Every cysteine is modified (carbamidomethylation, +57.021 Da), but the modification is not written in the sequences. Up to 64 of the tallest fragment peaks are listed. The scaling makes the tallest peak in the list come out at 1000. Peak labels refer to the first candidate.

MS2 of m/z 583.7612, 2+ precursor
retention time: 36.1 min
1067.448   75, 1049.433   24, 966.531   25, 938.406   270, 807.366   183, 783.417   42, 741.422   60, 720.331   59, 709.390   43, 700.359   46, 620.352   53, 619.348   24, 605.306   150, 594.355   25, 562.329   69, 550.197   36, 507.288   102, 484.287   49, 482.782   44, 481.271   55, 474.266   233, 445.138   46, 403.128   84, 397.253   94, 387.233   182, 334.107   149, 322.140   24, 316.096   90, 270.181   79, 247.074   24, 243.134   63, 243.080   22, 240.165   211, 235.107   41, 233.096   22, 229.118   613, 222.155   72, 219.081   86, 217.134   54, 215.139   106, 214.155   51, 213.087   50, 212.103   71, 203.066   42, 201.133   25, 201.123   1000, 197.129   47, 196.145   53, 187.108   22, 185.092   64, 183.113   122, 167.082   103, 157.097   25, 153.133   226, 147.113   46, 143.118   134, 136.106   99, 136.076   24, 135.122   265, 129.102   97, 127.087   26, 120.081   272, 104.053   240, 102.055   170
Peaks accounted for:
m/z 153.133: y1 +K(+6)
m/z 240.165: y2 +S
m/z 387.233: y3 +F
m/z 474.266: y4 +S
m/z 605.306: y5 +M
m/z 720.331: y6 +D
m/z 807.366: y7 +S
m/z 938.406: y8 +M
m/z 1067.448: y9 +E
m/z 229.118: b2 +VE
m/z 135.122: y1-H2O
m/z 136.106: y1-NH3
m/z 222.155: y2-H2O
m/z 1049.433: y9-H2O
m/z 201.123: a2
m/z 203.066: int(SD)
m/z 219.081: int(MS)
m/z 235.107: int(SF)
m/z 247.074: int(DM)
m/z 316.096: int(MSD-H2O)
m/z 322.140: int(SFS)
m/z 334.107: int(MSD)
m/z 102.055: imm E
m/z 104.053: imm M
m/z 120.081: imm F
Leading candidate: VEMSDMSFSK(+6) - 0.99
Modified residues: a heavy SILAC label on K10 | Monoisotopic mass: 1165.5091 Da | Mass error: -1.1 ppm | Intensity explained: 69% | Cleavages seen: 9 of 9 | From protein: Beta-2-microglobulin (B2m, P01887) | Residues: 69-78 | Measured neutral mass: 1165.508 Da | Order not shown by the fragments: none

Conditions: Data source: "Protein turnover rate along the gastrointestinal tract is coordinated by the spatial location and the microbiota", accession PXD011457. Material from Mus musculus was analysed. The protein sample was treated with trypsin for digestion. The technique used to fragment the peptides was HCD.